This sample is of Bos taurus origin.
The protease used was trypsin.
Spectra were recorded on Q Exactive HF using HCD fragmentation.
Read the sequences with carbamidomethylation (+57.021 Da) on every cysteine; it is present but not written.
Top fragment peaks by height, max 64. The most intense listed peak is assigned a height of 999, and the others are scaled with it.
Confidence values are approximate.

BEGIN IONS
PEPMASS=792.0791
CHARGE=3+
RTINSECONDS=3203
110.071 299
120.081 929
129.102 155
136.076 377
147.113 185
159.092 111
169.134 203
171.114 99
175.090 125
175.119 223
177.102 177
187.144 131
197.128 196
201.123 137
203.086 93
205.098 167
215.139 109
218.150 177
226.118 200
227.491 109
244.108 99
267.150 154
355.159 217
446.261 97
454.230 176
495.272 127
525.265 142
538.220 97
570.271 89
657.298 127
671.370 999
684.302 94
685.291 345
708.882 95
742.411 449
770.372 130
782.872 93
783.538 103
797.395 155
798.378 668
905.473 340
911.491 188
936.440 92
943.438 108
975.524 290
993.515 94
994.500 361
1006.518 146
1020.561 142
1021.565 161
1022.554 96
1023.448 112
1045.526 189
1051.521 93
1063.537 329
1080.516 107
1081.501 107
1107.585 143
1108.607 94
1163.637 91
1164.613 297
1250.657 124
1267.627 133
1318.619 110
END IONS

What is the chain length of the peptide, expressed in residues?
It has 22 residues.

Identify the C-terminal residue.
K, lysine.

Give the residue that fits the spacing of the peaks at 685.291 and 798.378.
Spacing 113.087 -> leucine or isoleucine (L/I), residue mass 113.084.

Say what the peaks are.
147.113 y1, 218.150 y2, 446.261 y4, 671.370 y6, 742.411 y7, 905.473 y8, 1006.518 y9, 1063.537 y10, 1267.627 y12, 538.220 b5, 685.291 b6, 798.378 b7, 994.500 b9, 1107.585 b10, 1164.613 b11, 129.102 y1-H2O, 1045.526 y10-H2O, 201.123 a2, 657.298 a6, 169.134 int(PV-CO), 171.114 int(LG), 177.102 int(GF-CO), 197.128 int(PV), 205.098 int(GF), 226.118 int(PQ), 355.159 int(PQE), 454.230 int(PQEV), 495.272 int(HFIP), 525.265 int(PQEVA), 110.071 imm. H, 120.081 imm. F, 136.076 imm. Y

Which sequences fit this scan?
LN(+0.98)DGHFIPVLGFGTYAPQEVAK
Conf.: 0.95

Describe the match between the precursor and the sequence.
The m/z should be 792.0741 in theory, so the error is +6.3 ppm.

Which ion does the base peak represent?
The signal at m/z 671.370 corresponds to y6, namely the last 6 residues (PQEVAK), charge 1+.